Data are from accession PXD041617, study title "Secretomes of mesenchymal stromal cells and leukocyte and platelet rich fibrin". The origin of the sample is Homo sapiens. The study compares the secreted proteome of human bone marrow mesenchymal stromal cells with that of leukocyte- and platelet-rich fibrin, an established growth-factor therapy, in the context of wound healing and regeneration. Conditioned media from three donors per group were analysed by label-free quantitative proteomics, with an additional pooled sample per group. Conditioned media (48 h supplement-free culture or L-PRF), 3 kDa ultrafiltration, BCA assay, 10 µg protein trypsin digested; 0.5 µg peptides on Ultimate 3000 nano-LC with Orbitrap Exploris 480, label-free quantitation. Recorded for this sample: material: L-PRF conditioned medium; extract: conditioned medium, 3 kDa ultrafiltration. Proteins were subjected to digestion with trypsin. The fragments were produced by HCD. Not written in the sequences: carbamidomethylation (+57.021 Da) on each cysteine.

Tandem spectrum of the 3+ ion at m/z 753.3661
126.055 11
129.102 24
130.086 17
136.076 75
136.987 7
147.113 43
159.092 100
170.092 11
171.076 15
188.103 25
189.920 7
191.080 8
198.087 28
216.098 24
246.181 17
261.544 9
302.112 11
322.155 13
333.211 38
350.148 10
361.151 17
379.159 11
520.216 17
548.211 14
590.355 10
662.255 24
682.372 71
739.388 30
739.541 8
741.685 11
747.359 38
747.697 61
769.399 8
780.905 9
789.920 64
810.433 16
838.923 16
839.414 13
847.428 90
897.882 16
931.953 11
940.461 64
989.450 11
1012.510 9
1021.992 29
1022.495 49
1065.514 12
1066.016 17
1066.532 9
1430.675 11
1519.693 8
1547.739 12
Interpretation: QSYWDTNPTRAQGYSGLSVK [0.99]
Calculated mass: 2257.0764 Da
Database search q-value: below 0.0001
Protein match: Thrombospondin-1 (THBS1, P07996)
Residues: 1045-1064
Taxon: Homo sapiens
Precursor neutral mass: 2257.076 Da
Peaks accounted for:
126.055 11 n/a
129.102 24 y1-H2O
130.086 17 y1-NH3
136.076 75 imm Y
136.987 7 n/a
147.113 43 y1
159.092 100 imm W
170.092 11 n/a
171.076 15 n/a
188.103 25 a2
189.920 7 n/a
191.080 8 n/a
198.087 28 b2-H2O
216.098 24 b2
246.181 17 y2
261.544 9 n/a
302.112 11 internal-WD
322.155 13 internal-YW-CO
333.211 38 y3
350.148 10 internal-YW
361.151 17 b3-H2O
379.159 11 b3
520.216 17 n/a
548.211 14 b4-NH3
590.355 10 y6
662.255 24 b5-H2O
682.372 71 y13²⁺
739.388 30 y14²⁺
739.541 8 n/a
741.685 11 n/a
747.359 38 prec-H2O³⁺
747.697 61 prec-NH3³⁺
769.399 8 n/a
780.905 9 y15-H2O²⁺
789.920 64 y15²⁺
810.433 16 y8
838.923 16 y16-NH3²⁺
839.414 13 n/a
847.428 90 y16²⁺
897.882 16 b16-H2O²⁺
931.953 11 y17-NH3²⁺
940.461 64 y17²⁺
989.450 11 n/a
1012.510 9 n/a
1021.992 29 y18²⁺
1022.495 49 y18²⁺ M+1
1065.514 12 y19²⁺
1066.016 17 y19²⁺ M+1
1066.532 9 n/a
1430.675 11 n/a
1519.693 8 n/a
1547.739 12 n/a